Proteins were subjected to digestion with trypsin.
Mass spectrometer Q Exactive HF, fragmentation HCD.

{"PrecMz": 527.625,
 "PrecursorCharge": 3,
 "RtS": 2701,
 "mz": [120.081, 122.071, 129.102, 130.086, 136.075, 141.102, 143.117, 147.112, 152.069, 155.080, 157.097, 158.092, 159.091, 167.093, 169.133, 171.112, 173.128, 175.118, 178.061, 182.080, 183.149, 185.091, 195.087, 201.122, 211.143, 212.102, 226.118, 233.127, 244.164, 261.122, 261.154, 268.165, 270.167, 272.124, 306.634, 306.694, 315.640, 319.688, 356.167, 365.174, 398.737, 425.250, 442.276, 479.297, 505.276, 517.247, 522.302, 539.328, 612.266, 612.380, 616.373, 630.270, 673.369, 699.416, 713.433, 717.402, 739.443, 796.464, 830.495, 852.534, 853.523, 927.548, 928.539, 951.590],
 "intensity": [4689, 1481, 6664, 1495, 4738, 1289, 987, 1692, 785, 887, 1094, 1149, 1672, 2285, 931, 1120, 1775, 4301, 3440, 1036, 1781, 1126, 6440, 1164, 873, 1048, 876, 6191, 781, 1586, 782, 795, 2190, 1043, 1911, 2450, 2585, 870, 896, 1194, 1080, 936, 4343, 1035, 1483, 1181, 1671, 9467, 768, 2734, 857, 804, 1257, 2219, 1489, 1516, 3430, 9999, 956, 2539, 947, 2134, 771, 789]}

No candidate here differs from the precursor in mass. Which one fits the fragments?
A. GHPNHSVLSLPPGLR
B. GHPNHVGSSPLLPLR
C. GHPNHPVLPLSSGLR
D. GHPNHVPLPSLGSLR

A
Per candidate, the matched b and y ions number 12 for A, 3 for B, 3 for C and 3 for D.

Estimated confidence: confident, 99%
Matched peaks: [(175.118, "y1"), (442.276, "y4"), (539.328, "y5"), (270.167, "y5 2+"), (739.443, "y7"), (852.534, "y8"), (951.590, "y9"), (195.087, "b2"), (272.124, "b5 2+"), (630.270, "b6"), (315.640, "b6 2+"), (365.174, "b7 2+"), (158.092, "y1-NH3"), (425.250, "y4-NH3"), (522.302, "y5-NH3"), (612.266, "b6-H2O"), (306.634, "b6-H2O 2+"), (356.167, "b7-H2O 2+"), (167.093, "a2"), (268.165, "int PGL")]